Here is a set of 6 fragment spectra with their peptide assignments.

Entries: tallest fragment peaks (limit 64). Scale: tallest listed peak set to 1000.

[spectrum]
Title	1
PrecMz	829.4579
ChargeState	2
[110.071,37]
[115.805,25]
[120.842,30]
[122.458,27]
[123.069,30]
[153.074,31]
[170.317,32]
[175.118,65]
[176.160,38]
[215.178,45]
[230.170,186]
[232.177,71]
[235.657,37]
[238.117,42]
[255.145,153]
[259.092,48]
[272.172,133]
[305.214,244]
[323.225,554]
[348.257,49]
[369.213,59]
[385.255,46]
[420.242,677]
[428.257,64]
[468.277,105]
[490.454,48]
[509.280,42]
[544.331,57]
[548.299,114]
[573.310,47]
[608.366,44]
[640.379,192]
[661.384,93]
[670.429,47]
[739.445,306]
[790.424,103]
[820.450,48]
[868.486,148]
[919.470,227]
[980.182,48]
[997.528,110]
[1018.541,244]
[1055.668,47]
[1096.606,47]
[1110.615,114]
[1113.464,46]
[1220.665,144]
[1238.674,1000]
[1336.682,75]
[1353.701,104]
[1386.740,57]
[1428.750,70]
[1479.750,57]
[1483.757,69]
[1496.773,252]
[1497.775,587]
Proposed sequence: (+304.21)-N(+0.98)QLEEVPSALPR, very strong, 99%
Formula: C66[13C]7H121N17[15N]2O24 | Precursor error: +0.3 ppm | Organism: Mus musculus | Neutral mass: 1656.901 Da | Order taken from the database: P7-A9
Fragment matches: [(175.118, "y1"), (255.145, "y2-NH3"), (259.092, "internal EE"), (272.172, "y2"), (305.214, "intact tag"), (369.213, "internal PSAL"), (385.255, "y3"), (420.242, "b1"), (548.299, "b2"), (640.379, "y6"), (661.384, "b3"), (739.445, "y7"), (790.424, "b4"), (820.450, "parent-H2O(2+)"), (868.486, "y8"), (919.470, "b5"), (997.528, "y9"), (1018.541, "b6"), (1110.615, "y10"), (1220.665, "y11-H2O"), (1238.674, "y11"), (1386.740, "b10")]

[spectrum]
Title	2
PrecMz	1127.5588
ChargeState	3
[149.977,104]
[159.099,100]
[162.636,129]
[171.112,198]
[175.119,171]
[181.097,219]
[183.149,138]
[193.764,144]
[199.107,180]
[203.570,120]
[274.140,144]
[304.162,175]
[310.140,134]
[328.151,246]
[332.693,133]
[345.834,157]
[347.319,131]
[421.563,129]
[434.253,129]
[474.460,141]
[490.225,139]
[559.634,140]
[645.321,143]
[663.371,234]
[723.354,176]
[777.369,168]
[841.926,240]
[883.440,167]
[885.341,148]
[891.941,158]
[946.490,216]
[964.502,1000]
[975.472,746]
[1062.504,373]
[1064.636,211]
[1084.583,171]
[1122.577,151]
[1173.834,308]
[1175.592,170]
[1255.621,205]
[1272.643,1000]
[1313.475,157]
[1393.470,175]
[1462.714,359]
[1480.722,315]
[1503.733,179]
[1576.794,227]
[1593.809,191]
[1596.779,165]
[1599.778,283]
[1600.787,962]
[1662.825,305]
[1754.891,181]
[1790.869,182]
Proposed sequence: (+304.21)-RSN(+0.98)SVDTGPSSSLSTPTEPLSPTSSLGEER, strong, 85%
Formula: C133[13C]7H231N37[15N]2O57 | Precursor error: -0.2 ppm | Organism: Mus musculus | Neutral mass: 3379.655 Da | Order taken from the database: R1-N3, S4-D6, T7-G8, P9-S12, S14-T15, P16-E18, P22-T23, S24-L26, G27-E28
Fragment matches: [(171.112, "internal LG"), (175.119, "y1"), (181.097, "internal TP-H2O"), (199.107, "internal TP"), (304.162, "y2"), (310.140, "internal PTE-H2O"), (328.151, "internal PTE"), (490.225, "y4"), (645.321, "b10-NH3(2+)"), (663.371, "b3"), (777.369, "y7"), (946.490, "b6-H2O"), (964.502, "b6"), (975.472, "y9"), (1062.504, "y10"), (1122.577, "b8"), (1175.592, "y11"), (1255.621, "y12-NH3"), (1272.643, "y12"), (1462.714, "b12-H2O"), (1480.722, "b12"), (1576.794, "b13-NH3"), (1593.809, "b13"), (1599.778, "y15"), (1662.825, "b14-H2O")]

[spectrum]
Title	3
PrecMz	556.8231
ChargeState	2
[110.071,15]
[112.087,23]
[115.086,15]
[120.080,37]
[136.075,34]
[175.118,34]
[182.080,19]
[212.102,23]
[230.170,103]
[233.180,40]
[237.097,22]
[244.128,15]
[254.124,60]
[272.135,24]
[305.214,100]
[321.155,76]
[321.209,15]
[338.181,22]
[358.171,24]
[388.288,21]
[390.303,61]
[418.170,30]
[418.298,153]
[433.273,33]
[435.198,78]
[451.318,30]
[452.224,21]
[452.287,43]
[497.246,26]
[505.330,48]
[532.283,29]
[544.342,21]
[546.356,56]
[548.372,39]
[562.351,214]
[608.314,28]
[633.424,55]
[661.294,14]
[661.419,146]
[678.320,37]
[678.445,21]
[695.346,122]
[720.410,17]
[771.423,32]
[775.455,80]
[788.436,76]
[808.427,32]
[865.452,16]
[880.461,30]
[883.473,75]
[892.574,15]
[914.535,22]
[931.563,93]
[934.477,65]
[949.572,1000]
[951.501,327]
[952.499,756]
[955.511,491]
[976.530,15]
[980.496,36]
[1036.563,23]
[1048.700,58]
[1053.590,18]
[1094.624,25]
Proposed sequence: (+304.21)-ISGVNRY, very strong, 99%
Formula: C43[13C]7H82N12[15N]2O14 | Precursor error: +0.5 ppm | Organism: Mus musculus | Neutral mass: 1111.632 Da | Order taken from the database: none
Fragment matches: [(112.087, "immonium R-NH3"), (136.075, "immonium Y"), (182.080, "y1"), (244.128, "internal SGV"), (305.214, "intact tag"), (321.155, "y2-NH3"), (338.181, "y2"), (358.171, "internal SGVN"), (390.303, "a1"), (418.298, "b1"), (435.198, "y3-NH3"), (452.224, "y3"), (505.330, "b2"), (544.342, "b3-H2O"), (562.351, "b3"), (608.314, "y5"), (633.424, "a4"), (661.419, "b4"), (678.320, "y6-NH3"), (695.346, "y6"), (775.455, "b5"), (914.535, "b6-NH3"), (931.563, "b6")]

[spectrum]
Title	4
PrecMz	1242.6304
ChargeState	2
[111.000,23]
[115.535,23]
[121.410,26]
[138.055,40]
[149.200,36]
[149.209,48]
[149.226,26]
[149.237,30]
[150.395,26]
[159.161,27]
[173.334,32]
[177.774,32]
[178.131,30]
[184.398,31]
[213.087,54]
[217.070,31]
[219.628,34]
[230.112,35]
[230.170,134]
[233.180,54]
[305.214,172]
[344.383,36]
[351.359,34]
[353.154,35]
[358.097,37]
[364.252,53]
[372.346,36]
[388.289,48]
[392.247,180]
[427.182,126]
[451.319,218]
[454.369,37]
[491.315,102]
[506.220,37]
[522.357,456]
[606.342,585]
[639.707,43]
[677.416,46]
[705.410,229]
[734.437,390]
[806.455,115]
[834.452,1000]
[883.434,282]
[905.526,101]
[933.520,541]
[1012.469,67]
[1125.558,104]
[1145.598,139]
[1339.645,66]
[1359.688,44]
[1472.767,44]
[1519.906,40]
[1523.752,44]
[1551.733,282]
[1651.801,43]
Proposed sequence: [+304.2071]-SVDVEVPDVDLEC[+45.9877]PDAK[+304.2071], strong, 90%
Organism: Mus musculus | Neutral mass: 2483.246 Da
Fragment matches: [(213.087, "internal PD"), (305.214, "intact tag"), (364.252, "a1"), (392.247, "b1"), (427.182, "internal PDVD"), (451.319, "y1"), (491.315, "b2"), (522.357, "y2"), (606.342, "b3"), (677.416, "a4"), (705.410, "b4"), (734.437, "y4"), (806.455, "a5"), (834.452, "b5"), (883.434, "y5"), (905.526, "a6"), (933.520, "b6"), (1012.469, "y6"), (1125.558, "y7"), (1145.598, "b8"), (1339.645, "y9"), (1359.688, "b10"), (1472.767, "b11"), (1551.733, "y11")]

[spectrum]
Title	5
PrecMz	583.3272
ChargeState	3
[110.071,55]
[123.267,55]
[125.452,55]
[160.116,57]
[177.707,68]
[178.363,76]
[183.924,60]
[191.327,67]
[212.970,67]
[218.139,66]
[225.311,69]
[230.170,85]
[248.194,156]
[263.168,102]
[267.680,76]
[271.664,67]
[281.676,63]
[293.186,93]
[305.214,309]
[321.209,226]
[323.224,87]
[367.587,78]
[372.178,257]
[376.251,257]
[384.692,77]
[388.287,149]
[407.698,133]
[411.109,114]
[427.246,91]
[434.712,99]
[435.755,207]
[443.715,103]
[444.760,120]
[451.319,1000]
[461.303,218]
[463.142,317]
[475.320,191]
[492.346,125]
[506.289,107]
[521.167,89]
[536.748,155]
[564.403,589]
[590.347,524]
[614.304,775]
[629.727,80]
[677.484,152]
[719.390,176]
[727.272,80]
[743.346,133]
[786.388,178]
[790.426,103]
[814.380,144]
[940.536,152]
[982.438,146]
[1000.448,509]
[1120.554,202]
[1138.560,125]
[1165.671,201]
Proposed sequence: (+304.21)-AVDEAADALLK(+304.21) and an aluminium ion in place of three protons (+23.958 Da), position not fixed by the fragments, strong, 90%
Organism: Mus musculus | Neutral mass: 1746.960 Da
Fragment matches: [(305.214, "intact tag"), (376.251, "b1"), (411.109, "internal D(+23.96)EAA"), (451.319, "y1"), (475.320, "b2"), (564.403, "y2"), (614.304, "b3"), (677.484, "y3"), (743.346, "b4"), (786.388, "a5"), (814.380, "b5"), (982.438, "b7-H2O"), (1000.448, "b7")]

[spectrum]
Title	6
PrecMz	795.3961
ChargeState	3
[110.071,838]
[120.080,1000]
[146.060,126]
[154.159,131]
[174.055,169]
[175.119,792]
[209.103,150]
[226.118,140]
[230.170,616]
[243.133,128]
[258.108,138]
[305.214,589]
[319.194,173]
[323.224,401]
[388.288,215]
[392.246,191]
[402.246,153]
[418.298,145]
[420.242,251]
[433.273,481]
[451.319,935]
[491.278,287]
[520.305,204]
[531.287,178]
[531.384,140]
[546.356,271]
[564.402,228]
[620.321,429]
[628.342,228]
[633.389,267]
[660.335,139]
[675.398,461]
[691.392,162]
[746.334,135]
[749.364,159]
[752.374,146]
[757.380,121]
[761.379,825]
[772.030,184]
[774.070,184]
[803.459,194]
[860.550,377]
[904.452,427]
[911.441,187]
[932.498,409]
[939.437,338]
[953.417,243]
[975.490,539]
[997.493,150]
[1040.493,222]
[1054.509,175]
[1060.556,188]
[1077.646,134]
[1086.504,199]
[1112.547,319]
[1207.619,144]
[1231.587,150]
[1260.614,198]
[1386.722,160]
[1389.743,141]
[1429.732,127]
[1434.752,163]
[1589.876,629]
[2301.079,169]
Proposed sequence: (+304.21)-QLEQEQFHAFEEM(+15.99)IQR with an M+1 precursor, strong, 95%
Formula: C98[13C]7H160N26[15N]2O33S | Organism: Mus musculus | Neutral mass: 2383.166 Da (M+1 peak) | Order taken from the database: H8-Q15
Fragment matches: [(110.071, "immonium H"), (120.080, "immonium F"), (175.119, "y1"), (305.214, "intact tag"), (433.273, "b1"), (546.356, "b2"), (628.342, "y5-CH4SO"), (675.398, "b3"), (757.380, "y6-CH4SO"), (803.459, "b4"), (904.452, "y7-CH4SO"), (932.498, "b5"), (975.490, "y8-CH4SO"), (1060.556, "b6"), (1112.547, "y9-CH4SO"), (1207.619, "b7")]

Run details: The origin of the sample is Mus musculus. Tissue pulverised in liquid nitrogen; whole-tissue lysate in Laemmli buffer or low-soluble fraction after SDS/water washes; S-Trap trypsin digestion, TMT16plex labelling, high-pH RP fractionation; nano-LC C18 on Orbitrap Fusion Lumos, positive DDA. The protease here was trypsin. Instrument used: Orbitrap Fusion Lumos.